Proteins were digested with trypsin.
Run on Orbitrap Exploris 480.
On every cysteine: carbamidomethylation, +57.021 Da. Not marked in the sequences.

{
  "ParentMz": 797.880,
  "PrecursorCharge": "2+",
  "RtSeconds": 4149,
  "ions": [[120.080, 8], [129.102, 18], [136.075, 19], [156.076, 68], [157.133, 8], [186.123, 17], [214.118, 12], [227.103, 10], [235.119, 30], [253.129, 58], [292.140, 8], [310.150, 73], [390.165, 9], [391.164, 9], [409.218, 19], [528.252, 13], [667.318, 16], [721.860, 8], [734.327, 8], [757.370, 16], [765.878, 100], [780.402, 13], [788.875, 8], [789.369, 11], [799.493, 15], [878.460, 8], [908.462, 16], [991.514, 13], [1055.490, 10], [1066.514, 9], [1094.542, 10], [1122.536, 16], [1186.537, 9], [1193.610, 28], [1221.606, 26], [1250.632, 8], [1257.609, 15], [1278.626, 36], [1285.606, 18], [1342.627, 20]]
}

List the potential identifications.
* RFFSEIQM[+15.9949]MVGPH 0.99

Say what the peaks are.
imm F at 120.080; y_1 at 156.076; y_2-18 at 235.119; y_2 at 253.129; y_3-18 at 292.140; y_3 at 310.150; y_4 at 409.218; b_8^2 at 528.252; b_5 at 667.318; parent-64^2 at 765.878; b_6 at 780.402; parent-18^2 at 788.875; parent-17^2 at 789.369; b_7 at 908.462; b_8 at 1055.490; b_9-64 at 1122.536; b_9 at 1186.537; b_10-64 at 1221.606; a_10 at 1257.609; b_11-64 at 1278.626; b_10 at 1285.606; b_11 at 1342.627

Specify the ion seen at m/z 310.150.
The peak at m/z 310.150 is y_3: the last 3 residues (GPH), charge 1+.

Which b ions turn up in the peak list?
b5, b6, b7, b8, b9, b10 and b11.